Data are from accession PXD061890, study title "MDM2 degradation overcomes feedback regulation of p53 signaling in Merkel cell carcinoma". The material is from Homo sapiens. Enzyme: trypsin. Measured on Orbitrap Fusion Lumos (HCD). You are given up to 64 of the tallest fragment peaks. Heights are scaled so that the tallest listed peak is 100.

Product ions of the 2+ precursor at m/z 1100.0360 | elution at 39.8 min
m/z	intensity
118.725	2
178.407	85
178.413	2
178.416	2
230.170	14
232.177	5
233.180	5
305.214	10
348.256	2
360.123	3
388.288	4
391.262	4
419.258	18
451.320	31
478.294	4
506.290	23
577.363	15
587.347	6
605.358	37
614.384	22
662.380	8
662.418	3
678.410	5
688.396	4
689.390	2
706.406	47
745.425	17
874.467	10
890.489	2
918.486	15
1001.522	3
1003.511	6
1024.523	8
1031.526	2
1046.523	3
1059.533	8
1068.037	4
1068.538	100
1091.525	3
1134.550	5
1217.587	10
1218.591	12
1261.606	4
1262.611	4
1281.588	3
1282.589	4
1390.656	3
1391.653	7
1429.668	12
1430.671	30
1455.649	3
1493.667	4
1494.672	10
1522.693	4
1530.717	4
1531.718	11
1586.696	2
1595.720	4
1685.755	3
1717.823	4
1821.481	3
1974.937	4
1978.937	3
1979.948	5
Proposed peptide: (tmtpro)-NSVTPDM(ox)MEEMYK(tmtpro)
Match confidence: 95%
Other candidates: nothing close
Calculated monoisotopic mass: 2198.0555 Da
Precursor mass error: +0.9 ppm
Intensity explained: 50%
Cleavages seen: 11 of 12
Protein match: Large ribosomal subunit protein uL18 (RPL5, P46777)
Residues: 229-241
Order not shown by the fragments: P5-D6
Ions assigned: 706.406 = b4+, 605.358 = b3+, 451.320 = y1+, 506.290 = b2+, 614.384 = y2+, 419.258 = b1+, 745.425 = y3+, 918.486 = b6+, 577.363 = a3+, 1429.668 = y9-CH4SO+, 1218.591 = y7-CH4SO+ isotope, 1217.587 = y7-CH4SO+, 874.467 = y4+, 305.214 = intact tag, 587.347 = b3-H2O+, 1003.511 = y5+, 678.410 = a4+, 1134.550 = y6+, 1530.717 = y10-CH4SO+, 1068.037 = precursor-CH4SO++, 1262.611 = b9-CH4SO+ isotope, 391.262 = a1+, 478.294 = a2+, 1261.606 = b9-CH4SO+, 688.396 = b4-H2O+, 1493.667 = y9+, 1001.522 = b7-CH4SO+, 1281.588 = y7+, 1390.656 = b10-CH4SO+, 1091.525 = precursor-NH3++, 360.123 = PDM(ox) internal, 890.489 = a6+